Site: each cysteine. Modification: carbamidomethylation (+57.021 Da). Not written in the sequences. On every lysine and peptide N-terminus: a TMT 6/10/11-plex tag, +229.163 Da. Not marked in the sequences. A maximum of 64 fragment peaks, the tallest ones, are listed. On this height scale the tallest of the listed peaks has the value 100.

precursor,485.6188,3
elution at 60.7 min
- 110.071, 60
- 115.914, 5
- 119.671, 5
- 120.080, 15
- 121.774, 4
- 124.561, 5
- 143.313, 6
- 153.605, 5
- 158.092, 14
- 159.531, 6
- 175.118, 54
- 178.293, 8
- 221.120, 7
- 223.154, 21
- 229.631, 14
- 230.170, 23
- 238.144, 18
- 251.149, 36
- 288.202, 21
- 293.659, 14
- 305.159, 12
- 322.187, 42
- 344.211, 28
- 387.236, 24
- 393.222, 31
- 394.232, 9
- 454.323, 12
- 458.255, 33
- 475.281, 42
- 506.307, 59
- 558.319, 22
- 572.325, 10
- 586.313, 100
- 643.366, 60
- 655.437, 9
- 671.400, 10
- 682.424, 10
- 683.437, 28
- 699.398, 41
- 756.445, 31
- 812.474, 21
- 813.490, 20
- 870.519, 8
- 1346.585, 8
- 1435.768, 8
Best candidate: NNQLLHLAFR (99%)
Chemical formula: C63[13C]4H108N19[15N]O16
Precursor mass error: -0.8 ppm
Share of listed intensity explained: 70%
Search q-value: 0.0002
Source protein: Protein rogdi homolog (Rogdi, Q3TDK6)
Protein positions: 94-103
Taxon: Mus musculus
Stretches of unproven order: none
Matched peaks:
- 110.071, 60 imm(H)
- 115.914, 5 ?
- 119.671, 5 ?
- 120.080, 15 imm(F)
- 121.774, 4 ?
- 124.561, 5 ?
- 143.313, 6 ?
- 153.605, 5 ?
- 158.092, 14 y1-NH3
- 159.531, 6 ?
- 175.118, 54 y1
- 178.293, 8 ?
- 221.120, 7 ?
- 223.154, 21 int(LH-CO)
- 229.631, 14 ?
- 230.170, 23 whole tag
- 238.144, 18 ?
- 251.149, 36 int(LH)
- 288.202, 21 ?
- 293.659, 14 ?
- 305.159, 12 y2-NH3
- 322.187, 42 y2
- 344.211, 28 b1
- 387.236, 24 ?
- 393.222, 31 y3
- 394.232, 9 ?
- 454.323, 12 ?
- 458.255, 33 b2
- 475.281, 42 ?
- 506.307, 59 y4
- 558.319, 22 a3
- 572.325, 10 ?
- 586.313, 100 b3
- 643.366, 60 y5
- 655.437, 9 ?
- 671.400, 10 a4
- 682.424, 10 ?
- 683.437, 28 ?
- 699.398, 41 b4
- 756.445, 31 y6
- 812.474, 21 b5
- 813.490, 20 ?
- 870.519, 8 ?
- 1346.585, 8 ?
- 1435.768, 8 ?

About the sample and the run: Species listed for the study: Homo sapiens and Mus musculus. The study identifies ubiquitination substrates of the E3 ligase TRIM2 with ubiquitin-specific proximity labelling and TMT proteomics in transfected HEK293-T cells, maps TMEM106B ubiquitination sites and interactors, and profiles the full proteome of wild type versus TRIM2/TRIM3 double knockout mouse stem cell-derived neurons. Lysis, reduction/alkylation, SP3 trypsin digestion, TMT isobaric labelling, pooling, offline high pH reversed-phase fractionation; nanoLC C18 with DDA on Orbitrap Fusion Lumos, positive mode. The sample: method: TMT isobaric labelling, high pH reversed-phase fractionation, nanoLC-MS/MS DDA; fraction: fraction 3. The proteins were cleaved with trypsin. Fragmented by HCD.